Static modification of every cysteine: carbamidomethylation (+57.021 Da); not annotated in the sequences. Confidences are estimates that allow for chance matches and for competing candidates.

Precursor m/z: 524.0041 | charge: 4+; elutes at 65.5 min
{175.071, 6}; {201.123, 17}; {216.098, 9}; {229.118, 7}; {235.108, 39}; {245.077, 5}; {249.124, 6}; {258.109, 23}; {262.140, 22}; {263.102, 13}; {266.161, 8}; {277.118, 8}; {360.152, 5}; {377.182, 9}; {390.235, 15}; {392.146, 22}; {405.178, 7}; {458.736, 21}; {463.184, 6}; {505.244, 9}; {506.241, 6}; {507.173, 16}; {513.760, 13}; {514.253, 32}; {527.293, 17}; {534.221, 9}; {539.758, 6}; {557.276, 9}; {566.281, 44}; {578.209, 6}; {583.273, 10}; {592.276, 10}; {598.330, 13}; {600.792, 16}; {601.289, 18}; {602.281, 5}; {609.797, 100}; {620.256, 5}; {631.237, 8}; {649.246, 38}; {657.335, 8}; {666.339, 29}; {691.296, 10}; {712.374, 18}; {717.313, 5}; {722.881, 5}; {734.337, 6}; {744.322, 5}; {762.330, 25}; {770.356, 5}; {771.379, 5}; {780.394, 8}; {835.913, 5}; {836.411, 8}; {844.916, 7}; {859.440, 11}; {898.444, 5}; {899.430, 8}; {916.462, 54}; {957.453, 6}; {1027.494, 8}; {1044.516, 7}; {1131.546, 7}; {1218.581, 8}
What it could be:
#1 AADFEDLLSSQGFNAHKDK (99%)
PTMs: none; Precursor error: +0.5 ppm; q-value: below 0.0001; Protein: Auxilin (Dnajc6, Q80TZ3); Location: 804-822; Protein's organism: Mus musculus; Residues whose order the peaks leave open: A2-D3, D18-K19
Fragment annotation: y2 at 262.140; y3 at 390.235; y4 at 527.293; y5 at 598.330; y6 at 712.374; y7 at 859.440; y8 at 916.462; y8^2+ at 458.736; y9 at 1044.516; y10 at 1131.546; y10^2+ at 566.281; y11 at 1218.581; y11^2+ at 609.797; y12^2+ at 666.339; y13^2+ at 722.881; y14^2+ at 780.394; y15^2+ at 844.916; y18^4+ at 506.241; b3 at 258.109; b4 at 405.178; b5 at 534.221; b6 at 649.246; b7 at 762.330; y8-17 at 899.430; y9-17 at 1027.494; y9-18^2+ at 513.760; y9-17^2+ at 514.253; y10-18^2+ at 557.276; y11-18^2+ at 600.792; y11-17^2+ at 601.289; y12-18^2+ at 657.335; y15-18^2+ at 835.913; b6-18 at 631.237; b7-18 at 744.322; a4 at 377.182; a7 at 734.337; int SS at 175.071; int LS at 201.123; int SQ at 216.098; int DL at 229.118; int DF-28 at 235.108; int ED at 245.077; int FE-28 at 249.124; int DF at 263.102; int HK at 266.161; int FE at 277.118; int SSQG at 360.152; int DFE at 392.146; int ADFE at 463.184; int DFED at 507.173; y15-18^2+ isotope at 836.411

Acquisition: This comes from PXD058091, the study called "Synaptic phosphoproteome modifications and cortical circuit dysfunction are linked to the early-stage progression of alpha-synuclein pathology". Species of origin: Mus musculus. Experimental condition: strain: C57; material: sensorimotor cortex homogenate; treatment: alpha-synuclein preformed fibrils; time: 3 months post-injection; extract: phosphopeptide enrichment (PolyMAC). Proteins were proteolysed with trypsin. Precursors were fragmented using HCD; instrument: Orbitrap Fusion Lumos.